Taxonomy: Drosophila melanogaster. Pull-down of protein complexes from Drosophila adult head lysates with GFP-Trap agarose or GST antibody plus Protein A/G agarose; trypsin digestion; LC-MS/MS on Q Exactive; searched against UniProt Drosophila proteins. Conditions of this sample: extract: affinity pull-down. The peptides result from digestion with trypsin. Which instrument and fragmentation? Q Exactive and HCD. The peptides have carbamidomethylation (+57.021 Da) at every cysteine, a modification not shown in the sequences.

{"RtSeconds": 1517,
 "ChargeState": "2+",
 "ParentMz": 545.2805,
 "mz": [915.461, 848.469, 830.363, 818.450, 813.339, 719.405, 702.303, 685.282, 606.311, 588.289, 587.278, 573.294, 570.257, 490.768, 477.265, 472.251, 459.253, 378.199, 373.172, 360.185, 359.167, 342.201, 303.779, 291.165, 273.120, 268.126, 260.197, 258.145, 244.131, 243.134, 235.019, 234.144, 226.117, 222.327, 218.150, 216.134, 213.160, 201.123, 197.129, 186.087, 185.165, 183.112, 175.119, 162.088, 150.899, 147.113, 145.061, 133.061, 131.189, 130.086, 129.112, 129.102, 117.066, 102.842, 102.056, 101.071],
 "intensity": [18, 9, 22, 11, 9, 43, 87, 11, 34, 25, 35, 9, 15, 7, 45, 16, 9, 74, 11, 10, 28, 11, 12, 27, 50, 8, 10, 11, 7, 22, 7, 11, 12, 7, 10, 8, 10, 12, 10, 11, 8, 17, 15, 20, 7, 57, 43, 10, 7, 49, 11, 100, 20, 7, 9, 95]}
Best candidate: RSDLDDQLK
Confidence in the match: 99%
Modifications: none; Monoisotopic mass: 1088.5462 Da; Error: +0.2 ppm; Bond coverage: 6 of 8; Observed mass: 1088.546 Da; Stretches of unproven order: R1-D3
Fragment matches: 147.113 (y1) | 260.197 (y2) | 359.167 (b3) | 472.251 (b4) | 587.278 (b5) | 702.303 (b6) | 830.363 (b7) | 129.102 (y1-H2O) | 130.086 (y1-NH3) | 685.282 (b6-NH3) | 813.339 (b7-NH3) | 129.112 (a1) | 101.071 (Q immonium)